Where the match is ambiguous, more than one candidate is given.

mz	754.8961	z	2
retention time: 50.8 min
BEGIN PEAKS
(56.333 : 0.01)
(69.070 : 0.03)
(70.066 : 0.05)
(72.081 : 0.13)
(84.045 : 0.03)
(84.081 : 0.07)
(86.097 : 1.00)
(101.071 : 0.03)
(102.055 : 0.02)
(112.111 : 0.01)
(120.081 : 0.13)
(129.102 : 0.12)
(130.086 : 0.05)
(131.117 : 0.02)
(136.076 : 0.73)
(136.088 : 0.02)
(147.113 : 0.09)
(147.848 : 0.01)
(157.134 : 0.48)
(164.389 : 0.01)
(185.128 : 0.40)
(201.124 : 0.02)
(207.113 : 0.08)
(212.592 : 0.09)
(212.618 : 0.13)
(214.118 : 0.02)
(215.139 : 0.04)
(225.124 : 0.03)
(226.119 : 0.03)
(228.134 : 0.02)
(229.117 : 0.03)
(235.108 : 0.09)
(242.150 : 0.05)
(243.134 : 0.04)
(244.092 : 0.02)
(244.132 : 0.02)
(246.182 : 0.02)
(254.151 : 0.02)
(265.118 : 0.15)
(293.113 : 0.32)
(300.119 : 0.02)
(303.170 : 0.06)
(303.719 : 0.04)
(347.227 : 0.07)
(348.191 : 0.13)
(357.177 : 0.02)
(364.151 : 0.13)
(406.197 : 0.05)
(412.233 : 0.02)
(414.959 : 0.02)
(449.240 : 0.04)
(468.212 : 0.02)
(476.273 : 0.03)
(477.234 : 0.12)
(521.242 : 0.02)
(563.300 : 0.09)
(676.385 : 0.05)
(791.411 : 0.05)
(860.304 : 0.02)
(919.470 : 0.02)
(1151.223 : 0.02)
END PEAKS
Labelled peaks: 147.113: y1 +K, 246.182: y2 +V, 347.227: y3 +T, 476.273: y4 +E, 563.300: y5 +S, 676.385: y6 +L, 791.411: y7 +D, 919.470: y8 +Q, 185.128: b2 +IA, 348.191: b3 +Y, 477.234: b4 +E, 129.102: y1-H2O, 130.086: y1-NH3, 157.134: a2, 449.240: a4, 201.124: internal LS, 207.113: internal AY-CO, 215.139: internal EI-CO, 225.124: internal EI-H2O, 229.117: internal DL, 235.108: internal AY, 242.150: internal IQ, 243.134: internal EI, 244.092: internal QD, 265.118: internal YE-CO, 293.113: internal YE, 357.177: internal IQD, 364.151: internal AYE, 406.197: internal YEI, 72.081: V immonium, 84.045: E-H2O immonium, 84.081: K-NH3 immonium, 86.097: L/I immonium, 101.071: Q immonium, 102.055: E immonium, 136.076: Y immonium
Candidate: IAYEIQDLSETVK
Certainty: confident, 99%
Formula: C67H109N15O24
Explained intensity: 85%
Backbone bonds with an ion: 11 of 12
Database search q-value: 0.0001

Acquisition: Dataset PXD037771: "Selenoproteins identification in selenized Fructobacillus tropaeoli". The sample was obtained from Fructobacillus tropaeoli. The sample: strain: CRL 2034; material: cell-free extract; medium: MRSf; time: 24 h growth; extract: size-exclusion chromatography selenium peak fraction, trypsin digest. Digestion protease: trypsin. The instrument was Q Exactive HF, and the fragmentation method was HCD.